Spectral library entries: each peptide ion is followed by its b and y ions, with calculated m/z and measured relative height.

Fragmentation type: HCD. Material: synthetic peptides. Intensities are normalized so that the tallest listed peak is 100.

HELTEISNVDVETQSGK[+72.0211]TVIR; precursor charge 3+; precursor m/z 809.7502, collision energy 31
175.12,59 (y1)
267.11,20 (b2)
288.20,24 (y2)
344.72,1 (y5++)
362.19,13 (b6++)
380.19,12 (b3)
387.27,13 (y3)
405.70,6 (b7++)
416.75,3 (y7++)
462.72,2 (b8++)
480.78,1 (y8++)
481.24,8 (b4)
488.32,49 (y4)
512.26,26 (b9++)
569.77,9 (b10++)
595.82,1 (y10++)
610.28,45 (b5)
619.31,5 (b11++)
645.36,3 (y11++)
683.83,4 (b12++)
688.44,12 (y5)
723.37,43 (b6)
734.35,5 (b13++)
745.46,74 (y6)
798.38,11 (b14++)
832.49,100 (y7)
924.44,36 (b8)
960.55,48 (y8)
1023.51,24 (b9)
1024.53,13 (y18++)
1061.59,54 (y9)
1070.52,1 (b19++)
1138.54,56 (b10)
1190.64,47 (y10)
1237.61,29 (b11)
1289.71,5 (y11)
1366.65,12 (b12)
1404.73,13 (y12)
1467.70,5 (b13)
1503.80,1 (y13)
1739.81,1 (b16)

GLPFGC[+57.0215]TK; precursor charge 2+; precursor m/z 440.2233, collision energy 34
147.11,7 (y1)
171.11,7 (b2)
248.16,15 (y2)
268.17,1 (b3)
306.64,1 (y5++)
355.17,47 (y6++)
408.19,11 (y3)
465.21,64 (y4)
612.28,100 (y5)
709.33,35 (y6)

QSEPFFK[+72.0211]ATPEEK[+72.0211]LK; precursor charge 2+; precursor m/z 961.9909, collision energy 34
147.11,13 (y1)
216.10,18 (b2)
260.20,12 (y2)
345.14,19 (b3)
460.31,18 (y3)
589.26,4 (b5)
589.36,18 (y4)
718.40,4 (y5)
789.92,8 (y12++)
815.45,100 (y6)
916.50,55 (y7)
987.54,71 (y8)
1187.65,55 (y9)
1334.72,35 (y10)
1481.79,7 (y11)
1578.84,30 (y12)

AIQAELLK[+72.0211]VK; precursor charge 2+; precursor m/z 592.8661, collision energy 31
147.11,56 (y1)
185.13,77 (b2)
246.18,40 (y2)
313.19,60 (b3)
336.74,7 (y5++)
384.22,14 (b4)
401.26,1 (y6++)
446.30,83 (y3)
470.28,1 (b8++)
500.81,11 (y8++)
513.27,12 (b5)
559.38,60 (y4)
626.35,12 (b6)
672.47,47 (y5)
739.43,7 (b7)
801.51,48 (y6)
872.55,100 (y7)
1000.60,48 (y8)
1038.62,3 (b9)

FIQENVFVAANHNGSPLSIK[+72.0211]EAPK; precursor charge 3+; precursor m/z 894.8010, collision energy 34
147.11,31 (y1)
244.17,100 (y2)
261.16,41 (b2)
315.20,31 (y3)
389.22,26 (b3)
444.25,25 (y4)
527.81,11 (y9++)
644.36,49 (y5)
731.37,13 (b6)
757.45,13 (y6)
844.48,34 (y7)
957.56,17 (y8)
977.51,40 (b8)
1054.61,52 (y9)
1141.65,12 (y10)
1198.67,25 (y11)
1233.63,87 (b11)

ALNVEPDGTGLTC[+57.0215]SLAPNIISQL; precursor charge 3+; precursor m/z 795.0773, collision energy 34
132.10,11 (y1)
185.13,38 (b2)
260.16,23 (y2)
299.17,100 (b3)
347.19,31 (y3)
398.24,42 (b4)
460.28,10 (y4)
527.28,52 (b5)
784.46,43 (y7)
855.49,12 (y8)
954.45,26 (b10)
1067.54,14 (b11)
1168.58,10 (b12)
1415.65,9 (b14)

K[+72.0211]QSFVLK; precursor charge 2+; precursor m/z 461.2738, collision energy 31
147.11,95 (y1)
260.20,67 (y2)
282.14,1 (b4++)
329.18,56 (b2)
331.68,1 (b5++)
359.27,15 (y3)
388.22,1 (b6++)
416.21,16 (b3)
506.33,8 (y4)
563.28,15 (b4)
593.37,100 (y5)
662.35,18 (b5)
721.42,36 (y6)
775.43,2 (b6)

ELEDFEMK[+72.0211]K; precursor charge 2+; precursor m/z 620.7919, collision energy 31
147.11,85 (y1)
243.13,48 (b2)
304.16,3 (y4++)
347.23,94 (y2)
372.18,4 (b3)
377.69,7 (y5++)
478.27,87 (y3)
499.73,2 (y7++)
607.31,65 (y4)
634.27,5 (b5)
754.38,100 (y5)
763.31,1 (b6)
869.41,89 (y6)
894.35,1 (b7)
998.45,75 (y7)
1111.53,6 (y8)